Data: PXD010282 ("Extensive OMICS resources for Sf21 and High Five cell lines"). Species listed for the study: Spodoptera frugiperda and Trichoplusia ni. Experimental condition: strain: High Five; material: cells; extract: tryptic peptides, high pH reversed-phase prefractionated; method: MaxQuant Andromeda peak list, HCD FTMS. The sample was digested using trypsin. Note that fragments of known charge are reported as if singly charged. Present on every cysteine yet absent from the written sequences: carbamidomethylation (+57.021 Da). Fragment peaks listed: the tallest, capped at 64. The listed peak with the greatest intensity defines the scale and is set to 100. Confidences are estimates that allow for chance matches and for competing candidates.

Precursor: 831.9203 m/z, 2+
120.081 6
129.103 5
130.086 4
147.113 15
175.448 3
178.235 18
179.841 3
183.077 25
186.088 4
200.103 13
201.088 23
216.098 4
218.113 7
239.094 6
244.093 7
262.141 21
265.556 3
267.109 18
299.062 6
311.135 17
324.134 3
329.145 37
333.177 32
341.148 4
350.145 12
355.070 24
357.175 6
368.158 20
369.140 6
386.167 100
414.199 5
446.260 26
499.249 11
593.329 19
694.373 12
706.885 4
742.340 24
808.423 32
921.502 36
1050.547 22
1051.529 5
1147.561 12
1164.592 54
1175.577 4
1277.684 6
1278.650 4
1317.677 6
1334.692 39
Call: [+27.9949]-TAQGLNELNTFLADK (confidence 85%)
Formula: C72H115N19O26
Calculated mass: 1661.8261 Da
Error: -0.0 ppm
Explained intensity: 84%
Backbone bonds with an ion: 13 of 14
From protein: Elongation factor 1-beta' (LOC113507643, A0A7E5WZM8)
Location: 8-22
Species: Trichoplusia ni
Measured neutral mass: 1661.826 Da
Residues whose order the peaks leave open: T1-A2
Ion assignments: 147.113 -> y1, 262.141 -> y2, 333.177 -> y3, 446.260 -> y4, 593.329 -> y5, 694.373 -> y6, 808.423 -> y7, 921.502 -> y8, 1050.547 -> y9, 1164.592 -> y10, 1277.684 -> y11, 1334.692 -> y12, 201.088 -> b2, 329.145 -> b3, 386.167 -> b4, 499.249 -> b5, 742.340 -> b7, 129.103 -> y1-H2O, 130.086 -> y1-NH3, 1147.561 -> y10-NH3, 1317.677 -> y12-NH3, 183.077 -> b2-H2O, 311.135 -> b3-H2O, 368.158 -> b4-H2O, 369.140 -> b4-NH3, 186.088 -> QG internal, 200.103 -> AQ internal, 216.098 -> NT internal, 244.093 -> NE internal, 357.175 -> LNE internal, 414.199 -> GLNE internal, 120.081 -> imm(F)